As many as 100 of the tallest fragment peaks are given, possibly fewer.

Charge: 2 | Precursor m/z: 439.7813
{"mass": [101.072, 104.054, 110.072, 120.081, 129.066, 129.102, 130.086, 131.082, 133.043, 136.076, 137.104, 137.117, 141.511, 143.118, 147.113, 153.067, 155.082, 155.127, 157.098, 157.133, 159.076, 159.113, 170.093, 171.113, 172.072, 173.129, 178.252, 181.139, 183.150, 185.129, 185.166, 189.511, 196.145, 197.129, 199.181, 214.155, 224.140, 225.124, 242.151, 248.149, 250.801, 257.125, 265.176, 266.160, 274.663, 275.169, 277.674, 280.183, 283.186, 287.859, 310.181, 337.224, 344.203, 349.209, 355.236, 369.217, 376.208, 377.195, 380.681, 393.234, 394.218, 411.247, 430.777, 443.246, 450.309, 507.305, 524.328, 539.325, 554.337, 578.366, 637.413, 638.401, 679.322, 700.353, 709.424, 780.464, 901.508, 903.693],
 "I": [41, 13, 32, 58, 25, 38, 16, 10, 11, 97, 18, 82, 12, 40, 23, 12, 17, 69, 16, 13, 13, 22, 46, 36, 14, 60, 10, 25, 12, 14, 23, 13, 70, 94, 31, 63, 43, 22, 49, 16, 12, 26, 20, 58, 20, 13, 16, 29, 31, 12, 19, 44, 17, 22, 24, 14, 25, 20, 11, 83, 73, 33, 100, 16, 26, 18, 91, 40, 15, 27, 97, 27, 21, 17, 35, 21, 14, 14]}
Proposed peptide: QLLIQQK[Label:13C(6)15N(2)]
Assignment confidence: tentative
Close rivals: QLLLQQK[Label:13C(6)15N(2)] [tentative]
Observed mass: 877.548 Da
Peak identities for the leading candidate:
155.127 → y1+ +K[Label:13C(6)15N(2)]
283.186 → y2+ +Q
411.247 → y3+ +Q
524.328 → y4+ +I
637.413 → y5+ +L
242.151 → b2+ +QL
355.236 → b3+ +L
137.117 → y1-H2O+
265.176 → y2-H2O+
266.160 → y2-NH3+
393.234 → y3-H2O+
394.218 → y3-NH3+
507.305 → y4-NH3+
224.140 → b2-H2O+
225.124 → b2-NH3+
337.224 → b3-H2O+
450.309 → b4-H2O+
578.366 → b5-H2O+
101.072 → a1+
214.155 → a2+
430.777 → prec-H2O++

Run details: The origin of the sample is Homo sapiens. Sample details: strain: MKN-74; material: cells; health: stomach cancer; fraction: fraction 7. Digestion of the proteins employed trypsin. Instrument and fragmentation method: Q Exactive, HCD.